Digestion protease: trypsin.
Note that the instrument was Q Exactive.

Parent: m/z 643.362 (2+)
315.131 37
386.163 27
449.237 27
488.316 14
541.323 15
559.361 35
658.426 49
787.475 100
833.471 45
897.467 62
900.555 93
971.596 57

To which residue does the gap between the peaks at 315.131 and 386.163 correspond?
The distance between the peaks is 71.032, which fits the residue mass of alanine (A), 71.037.

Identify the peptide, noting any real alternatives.
ADQALEVASLLR - 99%

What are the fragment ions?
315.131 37 b(3)
386.163 27 b(4)
449.237 27 none
488.316 14 y(4)
541.323 15 y(10)-H2O²⁺
559.361 35 y(5)
658.426 49 y(6)
787.475 100 y(7)
833.471 45 none
897.467 62 none
900.555 93 y(8)
971.596 57 y(9)

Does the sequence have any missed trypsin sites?
Missed sites: 0.